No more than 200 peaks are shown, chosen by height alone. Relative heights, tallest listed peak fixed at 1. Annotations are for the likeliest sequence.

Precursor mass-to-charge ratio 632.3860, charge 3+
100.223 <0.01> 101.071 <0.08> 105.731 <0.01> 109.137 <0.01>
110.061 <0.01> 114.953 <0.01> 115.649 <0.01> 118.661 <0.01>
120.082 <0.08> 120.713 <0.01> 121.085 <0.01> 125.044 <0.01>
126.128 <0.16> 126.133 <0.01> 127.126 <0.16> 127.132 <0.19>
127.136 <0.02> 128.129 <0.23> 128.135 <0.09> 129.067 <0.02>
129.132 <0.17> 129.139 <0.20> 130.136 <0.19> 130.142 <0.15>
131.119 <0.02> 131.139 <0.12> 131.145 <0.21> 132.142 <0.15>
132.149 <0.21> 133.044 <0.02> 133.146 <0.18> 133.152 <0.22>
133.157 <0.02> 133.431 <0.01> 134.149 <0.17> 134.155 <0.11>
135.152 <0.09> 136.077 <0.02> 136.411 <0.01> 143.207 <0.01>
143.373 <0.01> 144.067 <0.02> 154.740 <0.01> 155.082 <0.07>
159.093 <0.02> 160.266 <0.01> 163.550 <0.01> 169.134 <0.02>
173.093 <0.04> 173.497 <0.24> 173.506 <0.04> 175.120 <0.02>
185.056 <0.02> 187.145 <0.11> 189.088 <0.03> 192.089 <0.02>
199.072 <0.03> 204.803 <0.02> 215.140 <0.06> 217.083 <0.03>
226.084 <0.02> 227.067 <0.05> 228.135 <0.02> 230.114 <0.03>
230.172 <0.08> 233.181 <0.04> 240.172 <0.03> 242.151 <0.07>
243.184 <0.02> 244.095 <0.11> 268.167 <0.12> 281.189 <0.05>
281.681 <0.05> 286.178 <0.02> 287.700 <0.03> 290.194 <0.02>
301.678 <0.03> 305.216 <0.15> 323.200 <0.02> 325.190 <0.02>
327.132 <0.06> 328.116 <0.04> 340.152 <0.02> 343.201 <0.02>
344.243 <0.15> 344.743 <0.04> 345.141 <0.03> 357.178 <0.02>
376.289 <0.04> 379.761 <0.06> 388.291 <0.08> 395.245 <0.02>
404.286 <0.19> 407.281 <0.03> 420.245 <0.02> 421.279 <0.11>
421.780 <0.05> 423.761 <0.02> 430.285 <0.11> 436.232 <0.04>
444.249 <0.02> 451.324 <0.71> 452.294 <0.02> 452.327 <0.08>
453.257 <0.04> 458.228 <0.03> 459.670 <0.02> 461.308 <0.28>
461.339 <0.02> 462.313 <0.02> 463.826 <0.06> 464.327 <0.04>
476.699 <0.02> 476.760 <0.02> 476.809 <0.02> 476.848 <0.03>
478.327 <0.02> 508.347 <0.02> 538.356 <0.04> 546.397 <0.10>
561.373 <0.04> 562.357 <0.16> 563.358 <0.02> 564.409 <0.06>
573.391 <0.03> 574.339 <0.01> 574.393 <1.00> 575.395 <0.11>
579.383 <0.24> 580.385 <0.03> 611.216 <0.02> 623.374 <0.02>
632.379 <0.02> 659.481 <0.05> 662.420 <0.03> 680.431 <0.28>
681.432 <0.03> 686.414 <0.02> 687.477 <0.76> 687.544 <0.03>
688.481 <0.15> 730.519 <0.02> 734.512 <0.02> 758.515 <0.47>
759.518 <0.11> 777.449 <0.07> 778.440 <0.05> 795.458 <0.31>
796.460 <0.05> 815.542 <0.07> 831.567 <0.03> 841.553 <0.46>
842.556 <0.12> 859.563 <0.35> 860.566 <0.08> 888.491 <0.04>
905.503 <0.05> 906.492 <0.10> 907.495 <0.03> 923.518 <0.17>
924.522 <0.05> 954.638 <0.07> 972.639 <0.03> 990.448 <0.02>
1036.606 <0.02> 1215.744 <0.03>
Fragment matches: 451.324 (y1 +K[TMTpro]), 579.383 (y2 +Q), 290.194 (y2 2+), 680.431 (y3 +T), 795.458 (y4 +D), 923.518 (y5 +Q), 1036.606 (y6 +L), 404.286 (b1 +[TMTpro]-V), 461.308 (b2 +G), 574.393 (b3 +L), 687.477 (b4 +L), 758.515 (b5 +A), 859.563 (b6 +T), 1215.744 (b9 +LQD), 561.373 (y2-H2O), 562.357 (y2-NH3), 281.681 (y2-NH3 2+), 662.420 (y3-H2O), 777.449 (y4-H2O), 905.503 (y5-H2O), 906.492 (y5-NH3), 453.257 (y5-H2O 2+), 841.553 (b6-H2O), 954.638 (b7-H2O), 376.289 (a1), 546.397 (a3), 659.481 (a4), 730.519 (a5), 831.567 (a6), 155.082 (int AT-H2O), 173.093 (int AT), 187.145 (int TL-CO), 189.088 (int DT-CO), 199.072 (int DT-H2O), 215.140 (int TL), 217.083 (int DT), 230.114 (int TQ), 242.151 (int LQ), 244.095 (int QD), 268.167 (int LAT-H2O), 286.178 (int LAT), 325.190 (int TLQ-H2O), 327.132 (int QDT-H2O), 343.201 (int TLQ), 345.141 (int QDT), 357.178 (int LQD), 458.228 (int TLQD), 101.071 (Imm-Q), 305.216 (cleaved tag), 126.128 (tag reporter), 126.133 (tag reporter), 127.126 (tag reporter), 127.132 (tag reporter), 127.136 (tag reporter), 128.129 (tag reporter), 128.135 (tag reporter), 129.132 (tag reporter), 129.139 (tag reporter), 130.136 (tag reporter), 130.142 (tag reporter), 131.139 (tag reporter), 131.145 (tag reporter), 132.142 (tag reporter), 132.149 (tag reporter), 133.146 (tag reporter), 133.152 (tag reporter), 133.157 (tag reporter), 134.149 (tag reporter), 134.155 (tag reporter), 135.152 (tag reporter), 452.327 (y1 isotope), 462.313 (b2 isotope), 563.358 (y2-NH3 isotope), 575.395 (b3 isotope), 580.385 (y2 isotope), 681.432 (y3 isotope), 688.481 (b4 isotope), 759.518 (b5 isotope), 796.460 (y4 isotope), 842.556 (b6-H2O isotope), 860.566 (b6 isotope), 907.495 (y5-NH3 isotope), 924.522 (y5 isotope)
Top hit: [TMTpro]-VGLLATLQDTQK[TMTpro]
Confidence: 0.99
Also possible: none
PTMs: a TMTpro tag on the N-terminus and a TMTpro tag on K12 | Neutral mass: 1894.136 Da | Residues whose order the peaks leave open: none

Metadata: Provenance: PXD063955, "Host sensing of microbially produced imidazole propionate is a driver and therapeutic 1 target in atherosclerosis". The sample was obtained from Mus musculus. The study tests whether the microbial metabolite imidazole propionate (ImP) drives atherosclerosis through the imidazoline-1 receptor in myeloid cells. Mouse bone marrow-derived macrophages and embryonic fibroblasts were treated in vitro with or without ImP (10 µM), with or without the receptor antagonist AGN192403, for 3 h, then analysed by proteomics and phosphoproteomics. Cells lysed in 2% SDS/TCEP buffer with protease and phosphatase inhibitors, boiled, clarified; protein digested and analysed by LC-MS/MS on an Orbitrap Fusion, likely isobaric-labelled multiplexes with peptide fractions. Enzyme: trypsin. MS instrument: Orbitrap Fusion | fragmentation: HCD.